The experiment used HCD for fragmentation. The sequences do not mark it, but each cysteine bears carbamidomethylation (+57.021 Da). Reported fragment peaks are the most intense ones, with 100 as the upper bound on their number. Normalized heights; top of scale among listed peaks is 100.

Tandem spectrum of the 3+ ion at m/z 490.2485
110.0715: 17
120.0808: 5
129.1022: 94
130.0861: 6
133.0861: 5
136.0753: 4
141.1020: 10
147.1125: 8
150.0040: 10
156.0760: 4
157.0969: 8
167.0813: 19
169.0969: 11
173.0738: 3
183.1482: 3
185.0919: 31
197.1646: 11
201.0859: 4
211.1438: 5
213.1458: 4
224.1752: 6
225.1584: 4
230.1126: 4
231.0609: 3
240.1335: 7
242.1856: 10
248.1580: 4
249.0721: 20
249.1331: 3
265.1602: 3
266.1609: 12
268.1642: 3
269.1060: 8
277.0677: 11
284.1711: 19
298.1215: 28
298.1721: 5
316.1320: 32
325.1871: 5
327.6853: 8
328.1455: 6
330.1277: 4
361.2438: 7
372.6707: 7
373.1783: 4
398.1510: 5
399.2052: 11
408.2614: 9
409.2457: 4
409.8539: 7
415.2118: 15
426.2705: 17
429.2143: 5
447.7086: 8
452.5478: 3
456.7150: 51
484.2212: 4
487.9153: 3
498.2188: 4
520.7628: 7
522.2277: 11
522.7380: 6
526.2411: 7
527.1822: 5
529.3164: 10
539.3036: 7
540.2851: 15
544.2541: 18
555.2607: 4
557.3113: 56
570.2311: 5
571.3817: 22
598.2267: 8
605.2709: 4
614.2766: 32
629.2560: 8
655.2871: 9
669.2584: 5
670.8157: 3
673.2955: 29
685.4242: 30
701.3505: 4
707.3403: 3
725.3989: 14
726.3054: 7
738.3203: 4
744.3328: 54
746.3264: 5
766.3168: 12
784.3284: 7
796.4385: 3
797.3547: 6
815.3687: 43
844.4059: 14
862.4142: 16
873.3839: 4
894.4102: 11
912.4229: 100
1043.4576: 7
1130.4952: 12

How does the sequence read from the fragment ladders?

For the precursor at m/z 490.2485 in charge state 3+, the neutral mass is 1467.724 Da.

y series, C-terminal end first, starting from the mass of water plus a proton (19.018):
y1 147.1125: +128.0947 = K
y2 284.1711: +137.0586 = H
y3 415.2118: +131.0407 = M
y4 544.2541: +129.0423 = E
y5 673.2955: +129.0414 = E
y6 744.3328: +71.0373 = A
y7 815.3687: +71.0359 = A
y8 912.4229: +97.0542 = P
y9 1043.4576: +131.0347 = M
y10 1130.4952: +87.0376 = S
MH+ minus the last y ion: 338.24 = a gap, left open

The b-ion series, read from the N-terminus, with a start of 1.007 (one proton):
b2 242.1856: +241.1783 = a gap, perhaps K + L/I
b4 426.2705: +184.0849 = a gap, perhaps P + S
b5 557.3113: +131.0408 = M
b7 725.3989: +168.0876 = a gap, perhaps A + P
b8 796.4385: +71.0396 = A

Across the two ladders, b 242.1856 to the complement of y 1130.4952: 97.06 = P

What the steps support is [241.1783]PSMPAAEEMHK; they leave the rest open.

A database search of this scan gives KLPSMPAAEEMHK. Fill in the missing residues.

KL accounts for the 241.1783 gap (calc. 241.179).
Whole peptide: calculated 1467.721 Da, measured 1467.724.

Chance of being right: 99%
Peaks accounted for:
y8 912.4229
y1-H2O 129.1022
b5 557.3113
y6 744.3328
y8(2+) 456.7150
y7 815.3687
int. PSM 316.1320
y11(2+) 614.2766
int. PS 185.0919
y5 673.2955
int. PSM-H2O 298.1215
y2 284.1711
int. PS-H2O 167.0813
y4 544.2541
b4 426.2705
H immonium 110.0715
b5-NH3 540.2851
y3 415.2118
b7 725.3989
y10 1130.4952
y2-H2O 266.1609
y8-H2O 894.4102
int. PA 169.0969
b2 242.1856
int. PA-CO 141.1020
a5 529.3164
b4-H2O 408.2614
y5-H2O 655.2871
y1 147.1125
int. PAAEEM 629.2560
int. PS-CO 157.0969
int. MH 269.1060
y8-H2O(2+) 447.7086
b6(2+) 327.6853
y4-H2O 526.2411
y6(2+) 372.6707
y11(3+) 409.8539
int. PAA 240.1335
y9 1043.4576
b5-H2O 539.3036
y5-H2O(2+) 328.1455
b2-H2O 224.1752
y7-H2O 797.3547
y1-NH3 130.0861
int. LPSM 429.2143
int. EMH 398.1510
int. LP 211.1438
int. PSMPA 484.2212
b2-NH3 225.1584
y11-H2O(2+) 605.2709
int. AE 201.0859
b4-NH3 409.2457
int. PAAEE 498.2188
int. PSMPAA 555.2607
int. AEE 330.1277
y12(2+) 670.8157
int. LP-CO 183.1482
b8 796.4385